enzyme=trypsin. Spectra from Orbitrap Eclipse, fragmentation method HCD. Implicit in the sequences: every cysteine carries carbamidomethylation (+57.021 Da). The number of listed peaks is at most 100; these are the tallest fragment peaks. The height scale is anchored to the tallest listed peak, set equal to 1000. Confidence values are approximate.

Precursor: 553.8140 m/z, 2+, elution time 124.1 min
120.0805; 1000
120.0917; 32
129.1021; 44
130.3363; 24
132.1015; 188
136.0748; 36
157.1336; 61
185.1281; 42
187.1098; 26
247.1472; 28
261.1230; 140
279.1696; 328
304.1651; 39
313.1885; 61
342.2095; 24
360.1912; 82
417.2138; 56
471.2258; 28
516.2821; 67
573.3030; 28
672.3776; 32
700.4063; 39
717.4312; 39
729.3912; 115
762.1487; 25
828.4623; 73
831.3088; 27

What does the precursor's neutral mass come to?
By the relation M = (m/z − 1.00728) × 2, M is 1105.613 Da.

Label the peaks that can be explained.
132.1015 [y1 +L], 279.1696 [y2 +F], 185.1281 [b2 +LA], 313.1885 [b3 +Q], 573.3030 [b5 +PY], 672.3776 [b6 +V], 729.3912 [b7 +G], 828.4623 [b8 +V], 157.1336 [a2], 261.1230 [int. PY], 304.1651 [int. GVF], 360.1912 [int. PYV], 417.2138 [int. PYVG], 516.2821 [int. PYVGV], 120.0805 [immonium F], 136.0748 [immonium Y]

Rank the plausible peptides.
1. LAQPYVGVFL - very high

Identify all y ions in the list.
y1 and y2.

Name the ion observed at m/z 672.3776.
m/z 672.3776 = b6; the first 6 residues (LAQPYV), charge 1+.

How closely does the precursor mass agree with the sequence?
That is an error of -3.4 ppm, since the calculated m/z is 553.8159.

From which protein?
Lon protease homolog, mitochondrial (Lonp1, A0A9J7G0I4), residues 157 to 166.